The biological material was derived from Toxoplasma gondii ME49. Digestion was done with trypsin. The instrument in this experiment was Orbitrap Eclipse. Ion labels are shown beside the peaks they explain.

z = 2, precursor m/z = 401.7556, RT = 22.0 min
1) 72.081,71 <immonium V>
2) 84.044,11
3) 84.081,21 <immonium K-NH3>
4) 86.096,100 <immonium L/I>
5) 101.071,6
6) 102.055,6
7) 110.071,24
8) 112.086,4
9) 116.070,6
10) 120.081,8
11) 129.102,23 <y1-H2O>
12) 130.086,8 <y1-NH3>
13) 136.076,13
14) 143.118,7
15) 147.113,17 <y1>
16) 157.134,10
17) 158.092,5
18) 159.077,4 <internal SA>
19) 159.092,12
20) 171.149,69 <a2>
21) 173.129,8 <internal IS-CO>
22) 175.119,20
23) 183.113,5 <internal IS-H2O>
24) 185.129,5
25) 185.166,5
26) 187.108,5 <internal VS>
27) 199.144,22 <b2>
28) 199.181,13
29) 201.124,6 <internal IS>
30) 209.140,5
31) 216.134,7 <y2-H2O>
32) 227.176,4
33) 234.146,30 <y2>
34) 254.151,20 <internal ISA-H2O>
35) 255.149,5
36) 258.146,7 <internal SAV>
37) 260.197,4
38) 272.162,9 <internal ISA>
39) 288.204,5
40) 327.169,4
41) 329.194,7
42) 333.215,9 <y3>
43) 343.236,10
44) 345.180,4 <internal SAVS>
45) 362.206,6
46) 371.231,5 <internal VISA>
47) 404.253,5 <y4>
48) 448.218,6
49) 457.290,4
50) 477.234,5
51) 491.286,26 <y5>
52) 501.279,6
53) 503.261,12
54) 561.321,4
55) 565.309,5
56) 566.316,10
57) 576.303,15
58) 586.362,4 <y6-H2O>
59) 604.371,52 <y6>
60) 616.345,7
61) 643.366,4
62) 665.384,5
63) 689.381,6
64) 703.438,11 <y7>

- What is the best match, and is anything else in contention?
  VVISAVSK
ID confidence: very high, 99%
Looks chimeric with: LLVDGSAK/2 at m/z 401.74, with b2 227.176 | y4 362.206 | y5 477.234 | y6 576.303 | y7 689.381